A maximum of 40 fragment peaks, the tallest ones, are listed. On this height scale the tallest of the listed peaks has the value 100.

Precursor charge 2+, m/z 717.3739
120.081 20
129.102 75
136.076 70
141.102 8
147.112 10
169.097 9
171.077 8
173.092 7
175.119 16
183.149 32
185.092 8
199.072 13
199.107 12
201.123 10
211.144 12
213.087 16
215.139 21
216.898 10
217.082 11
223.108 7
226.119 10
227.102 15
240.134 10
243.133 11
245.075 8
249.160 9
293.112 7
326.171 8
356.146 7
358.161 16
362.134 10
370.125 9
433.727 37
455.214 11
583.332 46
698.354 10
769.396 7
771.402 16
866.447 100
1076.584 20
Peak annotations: 175.119 is y1 | 215.139 is a2 | 243.133 is b2 | 326.171 is int(DPI) | 358.161 is b3 | 433.727 is y8^2 | 455.214 is b4 | 583.332 is y5 | 698.354 is y6 | 769.396 is y7 | 866.447 is y8 | 1076.584 is y10
Peptide candidates:
#1 IEDPIPADHAISR [0.99]
PTMs: none; Chemical formula: C62H100N18O21; Calculated monoisotopic mass: 1432.7310 Da; Bonds covered: 8 of 12; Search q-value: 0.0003; Neutral mass: 1432.733 Da; Order not fixed by the main ion series: I1-E2, H9-S12

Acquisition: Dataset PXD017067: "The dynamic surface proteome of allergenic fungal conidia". Recorded for this sample: organism: Alternaria alternata; material: resting conidia. enzyme=trypsin. What were the spectra measured on? Q Exactive.